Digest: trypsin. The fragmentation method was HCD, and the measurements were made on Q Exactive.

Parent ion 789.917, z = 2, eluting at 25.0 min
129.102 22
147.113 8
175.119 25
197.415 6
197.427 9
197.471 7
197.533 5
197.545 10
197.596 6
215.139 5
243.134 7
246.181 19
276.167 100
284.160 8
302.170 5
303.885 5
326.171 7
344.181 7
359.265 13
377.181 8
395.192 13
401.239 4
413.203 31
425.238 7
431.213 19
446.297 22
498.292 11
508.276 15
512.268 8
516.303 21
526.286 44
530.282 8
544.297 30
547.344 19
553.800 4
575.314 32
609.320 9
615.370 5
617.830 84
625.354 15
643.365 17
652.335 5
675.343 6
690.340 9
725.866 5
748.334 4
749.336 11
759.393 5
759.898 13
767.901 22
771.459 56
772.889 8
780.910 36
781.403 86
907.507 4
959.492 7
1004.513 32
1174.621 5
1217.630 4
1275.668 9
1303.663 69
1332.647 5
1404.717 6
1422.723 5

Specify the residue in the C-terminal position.
Arginine (R).

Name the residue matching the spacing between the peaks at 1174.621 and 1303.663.
The gap is 129.042, which matches glutamate (E), residue mass 129.043.

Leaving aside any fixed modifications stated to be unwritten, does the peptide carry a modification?
Negative.

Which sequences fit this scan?
1. KTDQFLRDAVETR (prob. 0.99)

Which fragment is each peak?
y1 (175.119); y2 (276.167); y9 2+ (553.800); y5 (575.314); y10-NH3 2+ (609.320); y10 2+ (617.830); b11 2+ (652.335); y11 2+ (675.343); y6 (690.340); y12 2+ (725.866); parent-H2O 2+ (780.910); parent-NH3 2+ (781.403); b8 (1004.513); b10 (1174.621); y10-NH3 (1217.630); a11 (1275.668); b11 (1303.663); y11-NH3 (1332.647); b12 (1404.717)